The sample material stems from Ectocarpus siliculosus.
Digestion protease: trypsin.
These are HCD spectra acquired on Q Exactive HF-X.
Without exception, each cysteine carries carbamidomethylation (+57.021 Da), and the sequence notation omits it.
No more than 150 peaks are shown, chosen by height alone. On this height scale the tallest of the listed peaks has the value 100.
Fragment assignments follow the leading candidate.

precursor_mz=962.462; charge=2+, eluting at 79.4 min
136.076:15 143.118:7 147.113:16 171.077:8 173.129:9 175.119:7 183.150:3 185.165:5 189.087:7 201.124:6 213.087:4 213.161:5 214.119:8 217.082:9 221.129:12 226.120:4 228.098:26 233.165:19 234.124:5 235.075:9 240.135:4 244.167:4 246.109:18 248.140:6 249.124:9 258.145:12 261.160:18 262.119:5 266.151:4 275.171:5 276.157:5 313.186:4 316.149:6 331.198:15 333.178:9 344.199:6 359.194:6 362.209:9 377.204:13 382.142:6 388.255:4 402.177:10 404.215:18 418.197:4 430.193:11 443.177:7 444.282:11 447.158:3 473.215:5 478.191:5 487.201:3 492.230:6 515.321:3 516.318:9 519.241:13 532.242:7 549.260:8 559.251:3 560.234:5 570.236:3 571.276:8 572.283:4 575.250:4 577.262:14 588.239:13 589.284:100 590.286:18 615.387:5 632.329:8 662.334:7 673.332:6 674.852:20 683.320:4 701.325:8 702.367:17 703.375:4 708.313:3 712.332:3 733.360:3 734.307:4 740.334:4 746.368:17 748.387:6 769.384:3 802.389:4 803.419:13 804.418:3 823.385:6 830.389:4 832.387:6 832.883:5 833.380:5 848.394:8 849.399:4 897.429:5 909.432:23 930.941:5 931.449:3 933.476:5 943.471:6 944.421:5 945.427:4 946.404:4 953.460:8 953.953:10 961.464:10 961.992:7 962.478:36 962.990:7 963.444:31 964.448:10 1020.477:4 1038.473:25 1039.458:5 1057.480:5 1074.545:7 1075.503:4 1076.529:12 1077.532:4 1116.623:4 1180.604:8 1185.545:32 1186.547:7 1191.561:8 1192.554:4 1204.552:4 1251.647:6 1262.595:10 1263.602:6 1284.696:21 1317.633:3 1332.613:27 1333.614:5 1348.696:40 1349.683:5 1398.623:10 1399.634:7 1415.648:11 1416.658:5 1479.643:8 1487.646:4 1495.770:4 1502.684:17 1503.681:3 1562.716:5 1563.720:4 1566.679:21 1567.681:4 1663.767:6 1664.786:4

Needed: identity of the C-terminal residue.
It is lysine (K).

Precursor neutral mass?
A neutral mass of 1922.909 Da follows from (m/z − 1.00728) × 2.

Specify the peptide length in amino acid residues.
It has 16 residues.

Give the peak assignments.
147.113 y1 | 276.157 y2 | 377.204 y3 | 492.230 y4 | 589.284 y5 | 702.367 y6 | 803.419 y7 | 1076.529 y9 | 1191.561 y10 | 1262.595 y11 | 1415.648 y12 | 1562.716 y13 | 1663.767 y14 | 832.387 y14^2+ | 261.160 b2 | 362.209 b3 | 662.334 b5 | 848.394 b7 | 258.145 y2-18 | 359.194 y3-18 | 571.276 y5-18 | 1398.623 y12-17 | 823.385 y14-18^2+ | 344.199 b3-18 | 830.389 b7-18 | 943.471 b8-18 | 1204.552 b10-18 | 1317.633 b11-18 | 233.165 a2 | 953.460 precursor-18^2+ | 402.177 internal TFH[+15.9949] | 443.177 internal PDTE | 473.215 internal TFH[+15.9949]A | 572.283 y5-18 isotope | 590.286 y5 isotope | 703.375 y6 isotope | 804.418 y7 isotope | 832.883 y14^2+ isotope | 833.380 y14^2+ 2nd isotope | 849.399 b7 isotope | 1077.532 y9 isotope | 1192.554 y10 isotope | 1263.602 y11 isotope | 1399.634 y12-17 isotope | 1416.658 y12 isotope | 1563.720 y13 isotope

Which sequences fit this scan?
LFTFH[+15.9949]ADICTLPDTEK (90%)

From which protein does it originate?
Albumin (ALB, P02769, Bos taurus), residues 529 to 544.

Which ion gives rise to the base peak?
The signal at m/z 589.284 corresponds to y5, namely the last 5 residues (PDTEK), charge 1+.

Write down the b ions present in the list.
b2, b3, b5 and b7.